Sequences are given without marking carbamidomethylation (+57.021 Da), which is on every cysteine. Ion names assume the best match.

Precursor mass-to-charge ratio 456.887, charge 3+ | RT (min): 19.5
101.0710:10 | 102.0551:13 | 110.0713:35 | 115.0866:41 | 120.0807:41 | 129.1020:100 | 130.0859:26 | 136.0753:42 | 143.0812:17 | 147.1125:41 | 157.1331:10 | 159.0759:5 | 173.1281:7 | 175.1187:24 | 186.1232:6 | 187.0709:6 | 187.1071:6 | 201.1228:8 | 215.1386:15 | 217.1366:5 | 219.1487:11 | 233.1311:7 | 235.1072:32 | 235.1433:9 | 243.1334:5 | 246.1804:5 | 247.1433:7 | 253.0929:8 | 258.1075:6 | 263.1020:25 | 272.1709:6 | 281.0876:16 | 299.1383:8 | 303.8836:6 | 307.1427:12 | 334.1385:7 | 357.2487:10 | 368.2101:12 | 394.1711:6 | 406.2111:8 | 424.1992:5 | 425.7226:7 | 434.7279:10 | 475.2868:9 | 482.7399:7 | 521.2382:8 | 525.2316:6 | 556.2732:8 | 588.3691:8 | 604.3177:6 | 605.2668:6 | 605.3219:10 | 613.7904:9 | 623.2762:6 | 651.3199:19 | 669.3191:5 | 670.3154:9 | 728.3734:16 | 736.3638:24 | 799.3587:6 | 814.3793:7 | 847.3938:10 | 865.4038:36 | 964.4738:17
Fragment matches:
147.1125 → y1+
307.1427 → y2+
406.2111 → y3+
521.2382 → y4+
736.3638 → y6+
865.4038 → y7+
964.4738 → y8+
482.7399 → y8++
556.2732 → y9++
613.7904 → y10++
143.0812 → b2+
258.1075 → b3+
129.1020 → y1-H2O+
130.0859 → y1-NH3+
847.3938 → y7-H2O+
424.1992 → y7-H2O++
115.0866 → a2+
334.1385 → ADF internal
102.0551 → immonium E
120.0807 → immonium F
Peptide call: AADFVESKDVCK, 0.99
Modifications: only the fixed ones | Monoisotopic mass: 1367.6391 Da | Intensity explained: 48% | Cleavages seen: 9 of 11 | Protein match: Albumin (ALB, P02768) | Location: 330-341 | Precursor neutral mass: 1367.639 Da

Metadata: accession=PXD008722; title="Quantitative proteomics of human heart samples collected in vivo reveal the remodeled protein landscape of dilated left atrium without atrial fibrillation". Sampled organism(s): Homo sapiens. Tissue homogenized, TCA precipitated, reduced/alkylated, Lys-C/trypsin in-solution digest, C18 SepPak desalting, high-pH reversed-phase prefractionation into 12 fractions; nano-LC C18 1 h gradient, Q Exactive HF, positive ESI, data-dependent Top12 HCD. Conditions of this sample: material: right atrium biopsy; clinical group: mitral valve regurgitation; fraction: 2. The digest was prepared with trypsin. Method used for fragmentation: HCD.